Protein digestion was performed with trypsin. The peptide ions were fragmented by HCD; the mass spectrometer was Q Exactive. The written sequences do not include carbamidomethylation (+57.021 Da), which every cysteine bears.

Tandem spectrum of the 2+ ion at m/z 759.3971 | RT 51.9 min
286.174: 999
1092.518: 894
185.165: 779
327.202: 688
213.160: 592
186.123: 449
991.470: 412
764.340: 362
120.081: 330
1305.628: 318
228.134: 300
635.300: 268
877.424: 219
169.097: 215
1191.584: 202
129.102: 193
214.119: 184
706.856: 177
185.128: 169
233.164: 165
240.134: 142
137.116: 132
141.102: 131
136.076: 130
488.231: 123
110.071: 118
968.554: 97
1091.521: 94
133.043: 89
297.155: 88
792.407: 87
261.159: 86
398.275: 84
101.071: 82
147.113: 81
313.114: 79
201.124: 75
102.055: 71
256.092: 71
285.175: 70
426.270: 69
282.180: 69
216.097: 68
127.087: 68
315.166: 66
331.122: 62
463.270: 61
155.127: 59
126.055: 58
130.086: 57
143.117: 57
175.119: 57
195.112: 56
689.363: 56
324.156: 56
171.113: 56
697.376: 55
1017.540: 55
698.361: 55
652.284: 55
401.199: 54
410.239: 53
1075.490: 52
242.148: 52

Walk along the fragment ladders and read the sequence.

The precursor sits at m/z 759.3971 with charge 2+, so the neutral mass is 1516.780 Da.

The y ions, taken from the C-terminus, build up from water plus a proton (19.018):
y1 185.128: +166.110 = R(+10.01)
y2 286.174: +101.046 = T
y3 401.199: +115.025 = D
y4 488.231: +87.032 = S
y5 635.300: +147.069 = F
y6 764.340: +129.040 = E
y7 877.424: +113.084 = L/I
y8 991.470: +114.046 = N
y9 1092.518: +101.048 = T
y10 1191.584: +99.066 = V
y11 1305.628: +114.044 = N
Mass difference, last y ion to MH+: 212.16 = possibly L/I + V

For the b series, read from the N-terminus and start from a proton (1.007):
b2 213.160: +212.153 = possibly L/I + V
b3 327.202: +114.042 = N
b4 426.270: +99.068 = V

So far the sequence reads <212.153>NVTNLEFSDTR(+10), with masses in place of the unread parts. L is written for L/I.

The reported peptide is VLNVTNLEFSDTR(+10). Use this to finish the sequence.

Gap 212.153 -> VL (212.152)
Whole peptide: calculated 1516.776 Da, measured 1516.780.

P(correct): 99%
Ions assigned: immonium E at 102.055, immonium F at 120.081, y1 at 185.128, a2 at 185.165, int(NV-CO) at 186.123, int(VT) at 201.124, b2 at 213.160, int(NV) at 214.119, int(TN) at 216.097, int(LN) at 228.134, y2 at 286.174, int(NVT-H2O) at 297.155, int(NVT) at 315.166, b3 at 327.202, a4 at 398.275, y3 at 401.199, b4 at 426.270, y4 at 488.231, y5 at 635.300, y6 at 764.340, y7 at 877.424, y8 at 991.470, y9-NH3 at 1075.490, y9 at 1092.518, y10 at 1191.584, y11 at 1305.628